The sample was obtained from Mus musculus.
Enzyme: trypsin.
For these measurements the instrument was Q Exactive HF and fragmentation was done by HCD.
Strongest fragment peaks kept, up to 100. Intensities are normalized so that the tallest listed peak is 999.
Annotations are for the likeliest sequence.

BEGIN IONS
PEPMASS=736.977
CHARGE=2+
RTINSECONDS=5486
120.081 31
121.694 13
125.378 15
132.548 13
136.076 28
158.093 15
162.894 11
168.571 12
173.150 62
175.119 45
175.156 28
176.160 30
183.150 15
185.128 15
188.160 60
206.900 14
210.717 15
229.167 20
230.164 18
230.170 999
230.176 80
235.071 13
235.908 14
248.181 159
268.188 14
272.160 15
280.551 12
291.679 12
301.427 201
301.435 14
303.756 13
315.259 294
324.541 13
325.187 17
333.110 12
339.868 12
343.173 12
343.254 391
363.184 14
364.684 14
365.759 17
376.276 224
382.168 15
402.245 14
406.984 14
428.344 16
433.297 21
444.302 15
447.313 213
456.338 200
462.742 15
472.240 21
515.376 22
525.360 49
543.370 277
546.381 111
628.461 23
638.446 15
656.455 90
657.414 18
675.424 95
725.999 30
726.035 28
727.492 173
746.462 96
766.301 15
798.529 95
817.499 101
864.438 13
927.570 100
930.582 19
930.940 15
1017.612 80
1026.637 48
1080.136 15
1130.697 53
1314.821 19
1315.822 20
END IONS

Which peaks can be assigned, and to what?
376.276 = y1 +K(+229.16), 447.313 = y2 +A, 546.381 = y3 +V, 675.424 = y4 +E, 746.462 = y5 +A, 817.499 = y6 +A, 930.582 = y7 +L, 1017.612 = y8 +S, 1130.697 = y9 +L, 343.254 = b1 +(+229.16)-I, 456.338 = b2 +L, 543.370 = b3 +S, 656.455 = b4 +L, 727.492 = b5 +A, 798.529 = b6 +A, 927.570 = b7 +E, 1026.637 = b8 +V, 657.414 = y4-H2O, 525.360 = b3-H2O, 638.446 = b4-H2O, 315.259 = a1, 428.344 = a2, 515.376 = a3, 628.461 = a4, 185.128 = internal LA, 272.160 = internal SLA, 230.170 = intact tag

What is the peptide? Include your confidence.
(+229.16)-ILSLAAEVAK(+229.16)
Estimated probability: 99%